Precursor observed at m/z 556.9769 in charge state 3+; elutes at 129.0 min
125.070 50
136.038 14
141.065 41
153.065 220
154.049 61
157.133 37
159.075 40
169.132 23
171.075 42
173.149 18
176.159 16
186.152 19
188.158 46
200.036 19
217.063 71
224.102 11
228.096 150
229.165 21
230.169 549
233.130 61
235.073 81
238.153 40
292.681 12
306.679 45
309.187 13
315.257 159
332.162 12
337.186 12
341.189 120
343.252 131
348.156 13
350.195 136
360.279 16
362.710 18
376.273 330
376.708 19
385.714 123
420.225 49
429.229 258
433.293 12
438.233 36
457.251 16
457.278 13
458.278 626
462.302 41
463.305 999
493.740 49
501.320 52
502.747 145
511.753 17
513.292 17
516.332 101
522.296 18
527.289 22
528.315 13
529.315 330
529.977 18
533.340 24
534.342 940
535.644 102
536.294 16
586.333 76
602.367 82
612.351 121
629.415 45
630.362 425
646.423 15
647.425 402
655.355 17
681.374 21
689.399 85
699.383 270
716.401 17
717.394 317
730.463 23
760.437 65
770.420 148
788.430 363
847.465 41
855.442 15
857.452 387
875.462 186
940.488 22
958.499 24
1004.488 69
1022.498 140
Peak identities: 376.273 [y1] | 463.305 [y2] | 534.342 [y3] | 647.425 [y4] | 343.252 [b1] | 458.278 [b2] | 529.315 [b3] | 630.362 [b4] | 717.394 [b5] | 788.430 [b6] | 875.462 [b7] | 1022.498 [b8] | 516.332 [y3-18] | 629.415 [y4-18] | 730.463 [y5-64] | 612.351 [b4-18] | 699.383 [b5-18] | 770.420 [b6-18] | 857.452 [b7-18] | 958.499 [b8-64] | 1004.488 [b8-18] | 315.257 [a1] | 501.320 [a3] | 602.367 [a4] | 689.399 [a5] | 760.437 [a6] | 847.465 [a7] | 535.644 [precursor-64^3] | 141.065 [internal SA-18] | 159.075 [internal SA] | 217.063 [internal SM(ox)-18] | 235.073 [internal SM(ox)] | 332.162 [internal M(ox)LA] | 348.156 [internal SM(ox)L] | 230.169 [cleaved tag]
Putative IDs:
1) (tmt)-IDATSASM(ox)LASK(tmt) - 99%
PTMs: a TMT 6/10/11-plex tag on the N-terminus, oxidation on M8 and a TMT 6/10/11-plex tag on K12
Bonds covered: 11 of 11
Observed mass: 1667.909 Da
Order taken from the database: none

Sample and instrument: Species listed for the study: Mus musculus and Rattus norvegicus. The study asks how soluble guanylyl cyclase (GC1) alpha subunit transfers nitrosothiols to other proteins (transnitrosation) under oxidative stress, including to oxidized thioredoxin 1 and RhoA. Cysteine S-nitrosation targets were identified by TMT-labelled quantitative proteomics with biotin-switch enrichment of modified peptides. Digestion was done with trypsin. Data acquired on Q Exactive HF.